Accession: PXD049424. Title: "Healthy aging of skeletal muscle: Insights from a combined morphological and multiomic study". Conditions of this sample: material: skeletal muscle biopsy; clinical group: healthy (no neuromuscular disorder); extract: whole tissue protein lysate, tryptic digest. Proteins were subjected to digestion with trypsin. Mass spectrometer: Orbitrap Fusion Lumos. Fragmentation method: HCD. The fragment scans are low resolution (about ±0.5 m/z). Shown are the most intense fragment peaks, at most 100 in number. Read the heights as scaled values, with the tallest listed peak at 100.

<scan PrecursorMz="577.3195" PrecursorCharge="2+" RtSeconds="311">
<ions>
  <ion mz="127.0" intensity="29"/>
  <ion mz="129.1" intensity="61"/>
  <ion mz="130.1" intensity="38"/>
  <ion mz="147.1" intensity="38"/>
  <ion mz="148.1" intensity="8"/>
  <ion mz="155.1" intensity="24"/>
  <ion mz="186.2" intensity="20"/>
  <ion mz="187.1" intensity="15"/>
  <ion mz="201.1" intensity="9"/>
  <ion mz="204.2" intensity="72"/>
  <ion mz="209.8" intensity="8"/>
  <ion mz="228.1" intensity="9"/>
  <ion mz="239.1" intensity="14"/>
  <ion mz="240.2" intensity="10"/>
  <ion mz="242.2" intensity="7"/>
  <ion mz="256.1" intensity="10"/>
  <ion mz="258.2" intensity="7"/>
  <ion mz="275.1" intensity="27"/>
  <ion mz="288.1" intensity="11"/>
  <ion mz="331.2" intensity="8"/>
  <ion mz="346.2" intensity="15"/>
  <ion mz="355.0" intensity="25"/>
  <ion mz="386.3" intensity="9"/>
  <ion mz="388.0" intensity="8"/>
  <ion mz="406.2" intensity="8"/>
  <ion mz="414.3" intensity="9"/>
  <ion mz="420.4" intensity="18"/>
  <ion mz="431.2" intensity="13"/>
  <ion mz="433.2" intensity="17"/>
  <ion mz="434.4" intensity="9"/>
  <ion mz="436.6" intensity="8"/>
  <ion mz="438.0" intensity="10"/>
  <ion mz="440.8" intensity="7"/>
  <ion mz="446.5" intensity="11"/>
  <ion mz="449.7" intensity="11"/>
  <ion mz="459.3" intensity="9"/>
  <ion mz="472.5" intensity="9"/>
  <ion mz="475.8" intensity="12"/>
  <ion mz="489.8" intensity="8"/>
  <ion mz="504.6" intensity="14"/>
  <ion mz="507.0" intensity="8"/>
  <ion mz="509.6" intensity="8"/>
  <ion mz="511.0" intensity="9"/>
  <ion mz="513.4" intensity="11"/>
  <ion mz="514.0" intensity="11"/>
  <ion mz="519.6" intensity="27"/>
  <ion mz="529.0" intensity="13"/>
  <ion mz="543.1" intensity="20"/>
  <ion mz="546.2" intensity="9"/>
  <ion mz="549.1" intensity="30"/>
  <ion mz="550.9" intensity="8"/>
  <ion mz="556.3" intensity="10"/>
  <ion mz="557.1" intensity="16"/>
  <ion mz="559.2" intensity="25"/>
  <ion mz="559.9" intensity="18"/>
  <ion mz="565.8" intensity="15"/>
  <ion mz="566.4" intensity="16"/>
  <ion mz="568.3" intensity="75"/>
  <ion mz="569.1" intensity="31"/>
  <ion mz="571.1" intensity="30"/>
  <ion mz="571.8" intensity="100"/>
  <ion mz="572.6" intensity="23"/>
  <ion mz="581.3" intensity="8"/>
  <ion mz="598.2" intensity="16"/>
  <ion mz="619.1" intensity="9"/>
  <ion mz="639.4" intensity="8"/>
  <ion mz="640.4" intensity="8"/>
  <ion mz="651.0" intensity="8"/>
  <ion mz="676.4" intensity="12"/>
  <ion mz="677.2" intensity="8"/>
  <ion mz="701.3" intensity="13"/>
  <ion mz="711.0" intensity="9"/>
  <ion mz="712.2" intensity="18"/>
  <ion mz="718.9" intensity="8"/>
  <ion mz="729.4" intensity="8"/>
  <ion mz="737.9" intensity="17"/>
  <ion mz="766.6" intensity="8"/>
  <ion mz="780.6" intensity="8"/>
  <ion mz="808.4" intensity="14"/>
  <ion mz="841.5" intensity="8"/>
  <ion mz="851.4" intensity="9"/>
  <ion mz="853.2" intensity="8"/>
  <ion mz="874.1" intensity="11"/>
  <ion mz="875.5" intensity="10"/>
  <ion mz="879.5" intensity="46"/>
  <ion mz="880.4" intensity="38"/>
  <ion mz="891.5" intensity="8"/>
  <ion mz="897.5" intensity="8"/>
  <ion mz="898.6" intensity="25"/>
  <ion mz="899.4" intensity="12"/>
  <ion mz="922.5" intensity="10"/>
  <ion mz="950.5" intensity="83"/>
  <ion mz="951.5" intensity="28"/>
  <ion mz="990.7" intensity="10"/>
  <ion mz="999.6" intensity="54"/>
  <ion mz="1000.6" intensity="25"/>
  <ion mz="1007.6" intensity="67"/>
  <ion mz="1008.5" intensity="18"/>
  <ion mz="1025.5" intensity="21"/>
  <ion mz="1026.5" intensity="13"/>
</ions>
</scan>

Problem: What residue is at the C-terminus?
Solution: K = lysine.

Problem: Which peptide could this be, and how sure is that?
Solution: GPTGERPLAAGK
Chance of being right: 99%
Other contenders: none found

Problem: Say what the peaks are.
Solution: 950.5 b10, 568.3 p-H2O 2+, 204.2 y2, 1007.6 b11, 129.1 y1-H2O, 999.6 y10, 879.5 b9, 147.1 y1, 549.1 y11 2+, 951.5 b10 isotope, 275.1 y3, 1000.6 y10 isotope, 898.6 y9, 155.1 b2, 186.2 y2-H2O, 1008.5 b11 isotope, 346.2 y4, 808.4 b8, 556.3 y6, 256.1 b3, 228.1 a3, 414.3 a5, 459.3 y5, 841.5 y8, 581.3 b6-NH3, 780.6 a8, 258.2 y3-NH3